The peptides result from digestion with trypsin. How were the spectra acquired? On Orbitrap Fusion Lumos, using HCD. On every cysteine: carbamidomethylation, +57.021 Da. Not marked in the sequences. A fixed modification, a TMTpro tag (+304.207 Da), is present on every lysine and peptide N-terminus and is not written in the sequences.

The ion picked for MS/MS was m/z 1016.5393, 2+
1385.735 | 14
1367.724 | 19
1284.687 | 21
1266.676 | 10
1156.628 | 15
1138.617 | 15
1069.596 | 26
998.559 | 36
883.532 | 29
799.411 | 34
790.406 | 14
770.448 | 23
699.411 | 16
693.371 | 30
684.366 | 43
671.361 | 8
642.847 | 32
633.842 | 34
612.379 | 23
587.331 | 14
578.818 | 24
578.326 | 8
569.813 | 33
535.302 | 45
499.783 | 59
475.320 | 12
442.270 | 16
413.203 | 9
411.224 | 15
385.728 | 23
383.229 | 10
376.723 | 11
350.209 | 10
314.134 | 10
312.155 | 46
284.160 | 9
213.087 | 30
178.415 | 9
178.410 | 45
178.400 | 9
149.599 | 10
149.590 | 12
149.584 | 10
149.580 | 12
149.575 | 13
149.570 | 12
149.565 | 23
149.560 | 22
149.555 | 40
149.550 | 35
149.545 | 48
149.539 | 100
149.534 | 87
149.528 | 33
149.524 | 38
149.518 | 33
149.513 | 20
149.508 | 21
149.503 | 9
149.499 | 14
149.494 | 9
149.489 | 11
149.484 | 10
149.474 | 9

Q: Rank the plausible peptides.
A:
1) GIHSAIDASQTPDVVFA [confident]

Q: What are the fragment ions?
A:
b2	475.320
b3	612.379
b4	699.411
b5	770.448
b6	883.532
b7	998.559
b8	1069.596
b8²⁺	535.302
b9	1156.628
b9²⁺	578.818
b10	1284.687
b10²⁺	642.847
b11	1385.735
b11²⁺	693.371
b13²⁺	799.411
b9-H2O	1138.617
b9-H2O²⁺	569.813
b10-H2O	1266.676
b10-H2O²⁺	633.842
b11-H2O	1367.724
b11-H2O²⁺	684.366
b13-H2O²⁺	790.406
internal PDV	312.155
internal TPD	314.134
internal PDVV	411.224
internal TPDV	413.203